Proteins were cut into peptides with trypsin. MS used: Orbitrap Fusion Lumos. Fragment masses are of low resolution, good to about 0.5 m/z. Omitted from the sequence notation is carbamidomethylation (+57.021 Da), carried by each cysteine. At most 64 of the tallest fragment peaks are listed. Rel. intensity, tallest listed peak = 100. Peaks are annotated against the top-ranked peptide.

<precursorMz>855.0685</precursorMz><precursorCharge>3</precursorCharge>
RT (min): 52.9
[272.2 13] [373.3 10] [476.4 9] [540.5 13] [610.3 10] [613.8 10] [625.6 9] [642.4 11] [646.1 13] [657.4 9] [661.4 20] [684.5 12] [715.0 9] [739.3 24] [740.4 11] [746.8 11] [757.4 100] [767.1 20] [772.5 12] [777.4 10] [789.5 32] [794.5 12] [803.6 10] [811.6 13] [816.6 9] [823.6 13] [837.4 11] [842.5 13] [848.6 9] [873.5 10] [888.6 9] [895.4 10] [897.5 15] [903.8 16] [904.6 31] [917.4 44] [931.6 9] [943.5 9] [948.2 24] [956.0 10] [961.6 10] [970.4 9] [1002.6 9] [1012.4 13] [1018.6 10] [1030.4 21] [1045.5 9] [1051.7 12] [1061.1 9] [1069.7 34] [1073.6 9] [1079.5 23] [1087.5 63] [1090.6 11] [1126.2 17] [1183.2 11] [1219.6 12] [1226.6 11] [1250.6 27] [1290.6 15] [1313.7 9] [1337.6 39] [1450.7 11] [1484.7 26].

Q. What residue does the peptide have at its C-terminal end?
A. Arginine, written R.

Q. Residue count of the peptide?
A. A total of 21 residues.

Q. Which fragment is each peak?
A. 272.2 y2, 373.3 y3, 476.4 b8++, 540.5 b9++, 613.8 b10++, 642.4 b5, 657.4 b11++, 661.4 y5, 739.3 b6-H2O or b12++, 757.4 b6, 789.5 y6, 903.8 y15++, 917.4 y7, 961.6 y16++, 1018.6 y17++, 1079.5 b9, 1087.5 y9, 1226.6 b10, 1250.6 y10, 1313.7 b11, 1337.6 y11, 1484.7 y12

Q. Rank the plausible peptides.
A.
1. QRGWNDPPQFSYGLQQCQTPR | secure, 99%